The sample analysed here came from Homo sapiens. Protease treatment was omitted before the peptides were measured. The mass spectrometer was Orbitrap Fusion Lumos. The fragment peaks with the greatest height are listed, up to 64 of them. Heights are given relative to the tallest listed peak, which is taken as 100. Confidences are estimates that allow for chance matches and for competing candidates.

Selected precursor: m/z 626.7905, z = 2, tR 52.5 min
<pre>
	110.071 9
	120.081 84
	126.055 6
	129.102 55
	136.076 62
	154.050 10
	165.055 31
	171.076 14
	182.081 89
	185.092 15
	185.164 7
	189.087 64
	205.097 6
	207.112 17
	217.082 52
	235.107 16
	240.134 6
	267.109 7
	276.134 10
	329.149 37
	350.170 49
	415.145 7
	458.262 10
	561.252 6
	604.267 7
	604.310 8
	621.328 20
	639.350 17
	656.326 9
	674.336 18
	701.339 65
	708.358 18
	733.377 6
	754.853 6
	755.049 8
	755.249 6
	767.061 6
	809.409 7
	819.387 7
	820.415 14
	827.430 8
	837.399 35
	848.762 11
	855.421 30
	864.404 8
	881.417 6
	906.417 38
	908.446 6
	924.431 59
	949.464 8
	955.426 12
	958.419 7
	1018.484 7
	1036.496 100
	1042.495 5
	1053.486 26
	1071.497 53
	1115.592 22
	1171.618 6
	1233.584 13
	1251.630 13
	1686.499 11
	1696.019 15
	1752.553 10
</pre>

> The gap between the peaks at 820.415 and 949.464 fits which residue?
The gap amounts to 129.049; the matching residue is glutamate (E) at residue mass 129.043.

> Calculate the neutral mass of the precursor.
The m/z less the proton mass (1.00728), all multiplied by 2, is 1251.566 Da.

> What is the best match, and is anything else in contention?
1) SESEKLYSFY [99%]

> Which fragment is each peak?
182.081	y1
329.149	y2
820.415	y6
949.464	y7
1036.496	y8
217.082	b2
561.252	b5
674.336	b6
837.399	b7
924.431	b8
1071.497	b9
1018.484	y8-H2O
415.145	b4-H2O
656.326	b6-H2O
819.387	b7-H2O
906.417	b8-H2O
1053.486	b9-H2O
189.087	a2
207.112	internal SF-CO
235.107	internal SF
458.262	internal SEKL
120.081	imm F
136.076	imm Y

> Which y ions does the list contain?
y1, y2, y6, y7 and y8.

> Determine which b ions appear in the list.
b2, b5, b6, b7, b8 and b9.